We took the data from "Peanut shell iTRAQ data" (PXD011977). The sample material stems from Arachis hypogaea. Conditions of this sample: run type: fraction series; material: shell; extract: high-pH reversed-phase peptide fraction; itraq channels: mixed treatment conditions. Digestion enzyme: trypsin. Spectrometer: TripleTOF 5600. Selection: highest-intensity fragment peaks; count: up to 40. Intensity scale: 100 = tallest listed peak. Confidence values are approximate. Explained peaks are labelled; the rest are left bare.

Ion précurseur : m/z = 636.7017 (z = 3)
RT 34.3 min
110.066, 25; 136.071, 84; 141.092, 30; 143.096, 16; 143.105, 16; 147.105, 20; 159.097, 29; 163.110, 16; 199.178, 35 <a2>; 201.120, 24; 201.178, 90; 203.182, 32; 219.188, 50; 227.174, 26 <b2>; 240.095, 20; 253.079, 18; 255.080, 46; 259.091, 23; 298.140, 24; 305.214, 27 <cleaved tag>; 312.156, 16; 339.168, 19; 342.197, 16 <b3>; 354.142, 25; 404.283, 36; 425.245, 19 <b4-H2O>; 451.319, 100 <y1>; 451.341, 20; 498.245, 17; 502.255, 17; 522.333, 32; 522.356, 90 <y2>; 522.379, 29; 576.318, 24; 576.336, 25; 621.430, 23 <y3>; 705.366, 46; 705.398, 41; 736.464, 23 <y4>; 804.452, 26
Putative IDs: {"LLDTVQQNLFDVAK[+304.2054]": 0.85}
PTMs: an iTRAQ 8-plex tag on K14
Calculated monoisotopic mass: 1907.0671 Da
Bonds covered: 6 of 13
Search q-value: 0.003
Precursor neutral mass: 1907.083 Da